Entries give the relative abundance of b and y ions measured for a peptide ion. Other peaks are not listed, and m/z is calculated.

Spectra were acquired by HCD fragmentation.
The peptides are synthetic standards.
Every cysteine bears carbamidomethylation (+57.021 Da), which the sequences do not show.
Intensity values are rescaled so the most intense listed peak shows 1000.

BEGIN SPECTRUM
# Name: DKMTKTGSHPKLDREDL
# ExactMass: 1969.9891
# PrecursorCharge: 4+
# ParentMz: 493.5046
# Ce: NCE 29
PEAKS
132.102 583 y1+
244.129 250 b2+
375.170 83 b3+
404.545 83 b11+++
456.569 417 y12+++
476.217 250 b4+
532.273 83 y4+
532.950 250 y14+++
561.799 83 y9++
576.630 1000 y15+++
604.312 167 b5+
605.315 167 y10++
619.328 167 y16+++
633.826 500 y11++
647.299 167 y5+
684.349 833 y12++
760.384 417 y6+
END SPECTRUM

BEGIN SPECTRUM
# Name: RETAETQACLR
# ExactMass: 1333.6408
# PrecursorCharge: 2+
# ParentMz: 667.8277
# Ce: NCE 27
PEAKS
175.119 1000 y1+
286.151 230 b2+
288.203 120 y2+
387.199 120 b3+
444.215 160 b8++
448.234 130 y3+
524.230 110 b9++
587.278 900 b5+
647.329 410 y5+
688.326 280 b6+
748.377 840 y6+
816.385 310 b7+
887.422 520 b8+
948.457 140 y8+
1047.452 530 b9+
1049.504 480 y9+
1160.536 830 b10+
1178.547 710 y10+
END SPECTRUM

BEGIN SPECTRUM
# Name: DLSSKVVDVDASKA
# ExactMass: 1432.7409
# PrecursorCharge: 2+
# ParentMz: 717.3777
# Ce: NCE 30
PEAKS
218.150 1000 y2+
229.118 778 b2+
305.182 556 y3+
316.150 352 b3+
376.219 648 y4+
491.246 278 y5+
529.772 167 b10++
531.277 222 b5+
559.806 167 y11++
590.314 667 y6+
603.322 611 y12++
630.346 778 b6+
659.864 519 y13++
672.854 352 b13++
705.341 537 y7+
729.414 444 b7+
804.410 944 y8+
844.441 481 b8+
903.478 926 y9+
943.509 259 b9+
1031.573 185 y10+
1058.536 370 b10+
1118.605 167 y11+
1129.573 278 b11+
1205.637 333 y12+
1216.606 296 b12+
END SPECTRUM

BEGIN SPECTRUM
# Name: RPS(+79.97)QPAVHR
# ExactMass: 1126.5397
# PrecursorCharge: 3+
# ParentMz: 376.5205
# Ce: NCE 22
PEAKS
156.593 70 y2++
175.119 100 y1+
206.127 80 y3++
254.161 920 b2+
290.172 770 y5++
312.178 460 y2+
323.639 150 b5++
359.158 60 b6++
411.246 1000 y3+
482.283 320 y4+
549.218 570 b4+
579.336 440 y5+
717.308 130 b6+
END SPECTRUM

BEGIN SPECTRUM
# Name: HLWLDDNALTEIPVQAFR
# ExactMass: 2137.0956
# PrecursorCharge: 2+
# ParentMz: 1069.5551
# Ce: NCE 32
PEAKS
175.119 130 y1+
251.150 1000 b2+
393.224 70 y3+
437.230 320 b3+
521.283 60 y4+
550.314 130 b4+
665.341 110 b5+
717.404 790 y6+
780.367 100 b6+
830.488 240 y7+
894.410 50 b7+
959.531 140 y8+
965.448 130 b8+
1060.579 480 y9+
1078.532 80 b9+
1173.663 240 y10+
1244.700 190 y11+
1308.622 80 b11+
1358.743 280 y12+
1421.706 180 b12+
1473.770 230 y13+
1588.797 340 y14+
1701.881 370 y15+
1887.960 520 y16+
END SPECTRUM

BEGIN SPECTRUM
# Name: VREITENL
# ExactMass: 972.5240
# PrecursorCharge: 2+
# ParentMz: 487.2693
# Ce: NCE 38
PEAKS
132.102 420 y1+
246.145 120 y2+
256.177 210 b2+
300.179 70 b5++
385.219 630 b3+
498.303 620 b4+
599.351 500 b5+
728.394 1000 b6+
842.437 560 b7+
END SPECTRUM

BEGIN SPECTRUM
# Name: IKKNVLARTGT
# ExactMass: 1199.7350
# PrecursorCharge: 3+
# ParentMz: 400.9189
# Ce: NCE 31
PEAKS
120.066 30 y1+
242.186 30 b2+
242.666 10 b4++
278.135 20 y3+
292.200 10 b5++
370.281 20 b3+
434.236 90 y4+
480.285 70 y9++
484.324 50 b4+
505.273 1000 y5+
544.333 190 y10++
583.393 100 b5+
618.357 480 y6+
717.425 110 y7+
831.468 260 y8+
959.563 60 y9+
END SPECTRUM

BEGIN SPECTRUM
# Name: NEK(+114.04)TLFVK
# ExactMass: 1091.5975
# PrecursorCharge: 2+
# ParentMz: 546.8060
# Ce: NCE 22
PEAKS
147.113 490 y1+
244.093 500 b2+
246.181 280 y2+
393.250 370 y3+
425.263 90 y6++
486.231 420 b3+
489.785 1000 y7++
506.334 160 y4+
587.278 70 b4+
607.381 620 y5+
700.362 170 b5+
847.431 260 b6+
849.519 900 y6+
946.499 510 b7+
978.562 90 y7+
END SPECTRUM